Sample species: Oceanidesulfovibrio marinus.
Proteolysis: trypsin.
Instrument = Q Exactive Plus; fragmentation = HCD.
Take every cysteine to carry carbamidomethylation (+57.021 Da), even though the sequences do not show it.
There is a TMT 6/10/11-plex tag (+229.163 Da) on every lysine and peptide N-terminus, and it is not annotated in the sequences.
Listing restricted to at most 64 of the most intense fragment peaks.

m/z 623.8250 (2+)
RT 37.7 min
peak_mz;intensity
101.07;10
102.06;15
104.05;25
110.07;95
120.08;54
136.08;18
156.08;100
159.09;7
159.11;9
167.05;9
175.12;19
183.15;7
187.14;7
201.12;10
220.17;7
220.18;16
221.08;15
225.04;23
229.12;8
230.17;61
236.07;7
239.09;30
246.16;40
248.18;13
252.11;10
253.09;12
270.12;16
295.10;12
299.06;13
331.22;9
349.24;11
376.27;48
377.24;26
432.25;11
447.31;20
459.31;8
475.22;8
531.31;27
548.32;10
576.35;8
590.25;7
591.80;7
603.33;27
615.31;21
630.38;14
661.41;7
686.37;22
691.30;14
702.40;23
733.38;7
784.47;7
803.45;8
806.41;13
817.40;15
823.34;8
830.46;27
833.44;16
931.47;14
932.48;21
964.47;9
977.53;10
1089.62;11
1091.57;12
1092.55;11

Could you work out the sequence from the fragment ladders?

Precursor at m/z 623.8250 and 2+, hence neutral mass 1245.635 Da.

b ladder (N-terminus first), start = proton (1.007):
b1 377.24: +376.23 = F with the terminal +229.16
b3 603.33: +226.09 = a gap consistent with E + P
b4 702.40: +99.07 = V
b5 830.46: +128.06 = Q
b6 977.53: +147.07 = F
b7 1091.57: +114.04 = N
Mass difference, last b ion to MH+ minus H2O: 137.06 = H

The steps fix F[226.09]VQFNH, where a mass stands for residues that they leave open.

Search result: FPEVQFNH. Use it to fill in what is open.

226.09 = PE (calculated 226.095)
Its calculated mass is 1245.635 Da, and the precursor gives 1245.635.

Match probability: 0.99
Ion assignments: 101.07 Q immonium | 102.06 E immonium | 110.07 H immonium | 120.08 F immonium | 156.08 y1+ | 230.17 whole tag | 252.11 y2-H2O+ | 253.09 y2-NH3+ | 270.12 y2+ | 349.24 a1+ | 377.24 b1+ | 603.33 b3+ | 615.31 precursor-NH3++ | 702.40 b4+ | 830.46 b5+ | 977.53 b6+ | 1091.57 b7+